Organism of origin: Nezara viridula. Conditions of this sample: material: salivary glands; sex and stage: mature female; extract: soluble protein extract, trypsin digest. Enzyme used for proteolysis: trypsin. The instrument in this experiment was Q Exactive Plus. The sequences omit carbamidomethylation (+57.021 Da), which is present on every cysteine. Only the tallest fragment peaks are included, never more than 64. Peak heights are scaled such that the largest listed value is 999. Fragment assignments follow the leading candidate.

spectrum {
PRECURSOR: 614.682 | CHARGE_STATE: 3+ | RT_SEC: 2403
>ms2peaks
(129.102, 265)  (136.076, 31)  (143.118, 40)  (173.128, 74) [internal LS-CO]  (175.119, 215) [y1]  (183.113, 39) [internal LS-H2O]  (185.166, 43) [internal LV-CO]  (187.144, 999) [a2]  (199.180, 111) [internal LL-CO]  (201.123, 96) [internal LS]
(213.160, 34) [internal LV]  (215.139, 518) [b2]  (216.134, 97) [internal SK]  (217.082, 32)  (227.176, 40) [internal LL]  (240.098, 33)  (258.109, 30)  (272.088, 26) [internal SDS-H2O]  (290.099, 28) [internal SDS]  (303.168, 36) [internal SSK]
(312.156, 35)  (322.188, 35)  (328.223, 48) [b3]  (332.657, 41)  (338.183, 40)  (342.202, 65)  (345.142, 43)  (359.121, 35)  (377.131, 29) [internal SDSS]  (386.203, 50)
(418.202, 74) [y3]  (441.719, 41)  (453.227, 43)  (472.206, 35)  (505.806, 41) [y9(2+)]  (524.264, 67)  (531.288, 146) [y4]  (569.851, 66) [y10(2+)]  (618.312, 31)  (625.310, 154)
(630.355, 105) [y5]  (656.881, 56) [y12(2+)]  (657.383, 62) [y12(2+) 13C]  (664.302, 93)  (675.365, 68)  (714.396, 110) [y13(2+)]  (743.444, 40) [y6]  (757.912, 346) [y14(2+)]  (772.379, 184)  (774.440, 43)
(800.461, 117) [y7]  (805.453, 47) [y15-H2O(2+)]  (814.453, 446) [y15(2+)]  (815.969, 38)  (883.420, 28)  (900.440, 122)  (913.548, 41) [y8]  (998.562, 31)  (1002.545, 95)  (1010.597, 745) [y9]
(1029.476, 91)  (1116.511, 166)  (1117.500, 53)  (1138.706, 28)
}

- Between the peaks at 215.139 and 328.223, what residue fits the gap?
  The separation is 113.084, consistent with leucine or isoleucine (L/I) at residue mass 113.084.

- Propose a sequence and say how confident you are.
  - TLLSDSSKPLGLVINER	99%

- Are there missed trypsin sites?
  None present.

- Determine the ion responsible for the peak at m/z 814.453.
  m/z 814.453, ion y15(2+), the last 15 residues (LSDSSKPLGLVINER), charge 2+.